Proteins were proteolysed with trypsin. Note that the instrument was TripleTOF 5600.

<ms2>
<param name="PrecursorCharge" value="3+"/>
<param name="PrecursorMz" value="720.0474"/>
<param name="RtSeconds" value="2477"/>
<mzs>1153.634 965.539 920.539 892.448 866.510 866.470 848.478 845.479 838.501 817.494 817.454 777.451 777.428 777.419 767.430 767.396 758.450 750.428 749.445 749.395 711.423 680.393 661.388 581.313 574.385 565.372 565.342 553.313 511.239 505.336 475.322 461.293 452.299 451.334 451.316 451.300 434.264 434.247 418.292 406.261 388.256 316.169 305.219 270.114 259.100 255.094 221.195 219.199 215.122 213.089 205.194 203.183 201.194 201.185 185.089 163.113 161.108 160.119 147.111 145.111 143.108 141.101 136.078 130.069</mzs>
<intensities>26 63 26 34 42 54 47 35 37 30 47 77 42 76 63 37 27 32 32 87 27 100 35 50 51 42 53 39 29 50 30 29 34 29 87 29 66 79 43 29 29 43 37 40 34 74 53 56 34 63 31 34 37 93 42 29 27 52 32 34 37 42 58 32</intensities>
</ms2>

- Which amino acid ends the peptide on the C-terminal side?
  That is lysine (K).

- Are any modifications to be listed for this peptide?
  Yes, specifically an iTRAQ 8-plex tag on the N-terminus and an iTRAQ 8-plex tag on K14.

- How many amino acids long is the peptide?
  14 amino acid residues.

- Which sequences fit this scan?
  #1 (itraq8)-EFVSVVMGIDPDNK(itraq8)	99%

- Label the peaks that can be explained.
  b3: 680.393
y1: 451.316
b1: 434.247
y4: 777.451
b4: 767.430
b2: 581.313
b5-H2O: 848.478
y2: 565.372
b5: 866.510
a5: 838.501
a1: 406.261
b8: 1153.634

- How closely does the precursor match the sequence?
  Compared with the calculated m/z (720.0606), the error amounts to -18.4 ppm.

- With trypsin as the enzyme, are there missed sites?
  There are none.

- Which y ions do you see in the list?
  y1, y2 and y4.

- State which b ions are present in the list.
  b1, b2, b3, b4, b5 and b8.